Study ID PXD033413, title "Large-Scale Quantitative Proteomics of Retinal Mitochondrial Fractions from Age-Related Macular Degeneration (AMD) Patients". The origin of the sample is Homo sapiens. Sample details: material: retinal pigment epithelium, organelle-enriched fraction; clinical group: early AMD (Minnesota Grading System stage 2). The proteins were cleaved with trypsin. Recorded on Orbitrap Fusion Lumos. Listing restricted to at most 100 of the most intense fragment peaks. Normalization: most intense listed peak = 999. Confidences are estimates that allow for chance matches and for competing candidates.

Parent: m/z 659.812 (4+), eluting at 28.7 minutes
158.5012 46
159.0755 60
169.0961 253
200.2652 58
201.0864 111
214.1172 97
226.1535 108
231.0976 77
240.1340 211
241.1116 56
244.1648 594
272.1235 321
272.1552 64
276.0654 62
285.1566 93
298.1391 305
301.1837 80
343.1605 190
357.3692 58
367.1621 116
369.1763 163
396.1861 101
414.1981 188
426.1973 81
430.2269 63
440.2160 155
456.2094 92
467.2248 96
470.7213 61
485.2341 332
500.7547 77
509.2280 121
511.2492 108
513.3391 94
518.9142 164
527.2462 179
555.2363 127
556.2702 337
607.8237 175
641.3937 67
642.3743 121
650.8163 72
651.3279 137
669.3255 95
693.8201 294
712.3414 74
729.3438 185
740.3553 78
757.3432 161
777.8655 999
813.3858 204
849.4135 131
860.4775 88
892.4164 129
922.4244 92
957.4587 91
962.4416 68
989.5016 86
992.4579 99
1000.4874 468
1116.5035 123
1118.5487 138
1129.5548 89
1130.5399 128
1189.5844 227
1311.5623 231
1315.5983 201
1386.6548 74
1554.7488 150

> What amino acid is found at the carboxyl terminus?
Lysine (K)

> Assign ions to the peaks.
y2 +PK at 244.1648 | y4 +GE at 430.2269 | y9 at 1000.4874 | y9++ at 500.7547 | y12 +GEE at 1315.5983 | y13++ +A at 693.8201 | y14++ +A at 729.3438 | y15++ +P at 777.8655 | y15+++ at 518.9142 | y16++ +A at 813.3858 | y18++ +SA at 892.4164 | y20++ +AE at 992.4579 | b3 +AAE at 272.1235 | b4 +A at 343.1605 | b5 +A at 414.1981 | b6 +A at 485.2341 | b7 +A at 556.2702 | y2-H2O at 226.1535 | b5-H2O at 396.1861 | b6-H2O at 467.2248 | b11-H2O at 922.4244 | int. SA at 159.0755 | int. AP at 169.0961 | int. AE at 201.0864 | int. AAA at 214.1172 | int. AAP at 240.1340 | int. AAAA at 285.1566 | int. PAE at 298.1391 | int. APAE at 369.1763 | int. PAAGE at 426.1973 | int. PAESA at 456.2094 | int. PAESAA at 527.2462 | int. PAAGEE at 555.2363

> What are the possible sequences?
1. AAEAAAAPAESAAPAAGEEPSKEEGEPK, high, 99%

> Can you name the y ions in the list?
y2, y4, y9, y12, y13, y14, y15, y16, y18 and y20.

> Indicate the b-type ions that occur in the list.
b3, b4, b5, b6 and b7.

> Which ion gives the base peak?
Ion: y15++. m/z: 777.8655. Corresponds to the last 15 residues (PAAGEEPSKEEGEPK), charge 2+.